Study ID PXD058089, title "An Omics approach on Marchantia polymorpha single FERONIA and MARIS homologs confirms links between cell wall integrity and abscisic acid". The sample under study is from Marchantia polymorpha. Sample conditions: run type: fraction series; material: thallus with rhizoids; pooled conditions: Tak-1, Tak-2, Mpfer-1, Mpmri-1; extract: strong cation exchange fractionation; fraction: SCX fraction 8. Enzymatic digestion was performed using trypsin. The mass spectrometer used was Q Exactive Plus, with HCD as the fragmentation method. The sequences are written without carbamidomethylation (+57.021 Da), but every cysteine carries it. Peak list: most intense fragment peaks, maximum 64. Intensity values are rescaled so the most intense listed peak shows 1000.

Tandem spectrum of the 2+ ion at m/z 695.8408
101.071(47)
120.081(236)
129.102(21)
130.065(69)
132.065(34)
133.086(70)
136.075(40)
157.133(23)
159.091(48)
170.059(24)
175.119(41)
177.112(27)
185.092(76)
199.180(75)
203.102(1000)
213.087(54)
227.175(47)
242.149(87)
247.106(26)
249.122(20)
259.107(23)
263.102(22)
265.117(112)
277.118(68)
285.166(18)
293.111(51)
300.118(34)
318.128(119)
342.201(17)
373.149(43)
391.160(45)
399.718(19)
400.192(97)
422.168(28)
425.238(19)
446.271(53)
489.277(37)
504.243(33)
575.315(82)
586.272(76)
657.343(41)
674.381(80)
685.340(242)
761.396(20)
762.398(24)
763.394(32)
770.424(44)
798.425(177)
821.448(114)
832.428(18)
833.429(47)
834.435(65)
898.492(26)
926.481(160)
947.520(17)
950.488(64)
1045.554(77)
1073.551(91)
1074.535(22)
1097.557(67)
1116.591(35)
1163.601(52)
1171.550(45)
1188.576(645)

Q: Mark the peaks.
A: 203.102 = y2+ +PS, 318.128 = y3+ +D, 285.166 = b2+ +RQ, 400.192 = b3+ +D, 586.272 = b4+ +W, 685.340 = b5+ +V, 798.425 = b6+ +L, 399.718 = b6++, 926.481 = b7+ +Q, 1073.551 = b8+ +F, 1188.576 = b9+ +D, 185.092 = y2-H2O+, 300.118 = y3-H2O+, 1171.550 = b9-NH3+, 657.343 = a5+, 770.424 = a6+, 898.492 = a7+, 1045.554 = a8+, 213.087 = int(DP), 242.149 = int(LQ), 263.102 = int(FD), 391.160 = int(QFD), 504.243 = int(LQFD), 101.071 = Imm-Q, 120.081 = Imm-F, 159.091 = Imm-W

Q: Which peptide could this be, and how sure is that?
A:
#1 RQDWVLQFDPS | 99%

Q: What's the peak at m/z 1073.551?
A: m/z 1073.551 represents b8+, namely the first 8 residues (RQDWVLQF), charge 1+.

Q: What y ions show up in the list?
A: y2 and y3.

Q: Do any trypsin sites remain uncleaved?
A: Count: 1. Location: after R1.

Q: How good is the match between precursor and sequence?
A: Error in ppm: -0.5 (calculated m/z 695.8411).